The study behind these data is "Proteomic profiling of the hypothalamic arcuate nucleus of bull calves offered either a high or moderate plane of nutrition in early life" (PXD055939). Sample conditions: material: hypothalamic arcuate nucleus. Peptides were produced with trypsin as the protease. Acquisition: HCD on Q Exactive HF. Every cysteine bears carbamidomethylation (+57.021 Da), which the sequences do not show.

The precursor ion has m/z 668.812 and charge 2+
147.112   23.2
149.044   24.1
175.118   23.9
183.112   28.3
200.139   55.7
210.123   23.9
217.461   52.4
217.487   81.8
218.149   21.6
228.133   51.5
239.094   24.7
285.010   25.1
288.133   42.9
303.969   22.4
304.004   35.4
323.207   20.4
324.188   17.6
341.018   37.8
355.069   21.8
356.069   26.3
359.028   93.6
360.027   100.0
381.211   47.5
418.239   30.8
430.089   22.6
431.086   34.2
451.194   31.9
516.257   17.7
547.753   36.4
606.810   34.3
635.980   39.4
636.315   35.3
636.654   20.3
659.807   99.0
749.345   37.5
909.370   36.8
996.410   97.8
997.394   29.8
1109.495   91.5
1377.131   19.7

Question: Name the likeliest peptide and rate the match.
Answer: QVISCSEDGSVR
How sure: 99%
Could also be: n/a

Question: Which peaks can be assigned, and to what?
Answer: p-H2O++ 659.807, y(9) 996.410, y(10) 1109.495, a(2) 200.139, b(2) 228.133, y(7) 749.345, y(8) 909.370, y(4) 418.239, y(1) 175.118, b(2)-H2O 210.123, b(3)-H2O 323.207, b(3)-NH3 324.188

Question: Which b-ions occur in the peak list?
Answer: b2.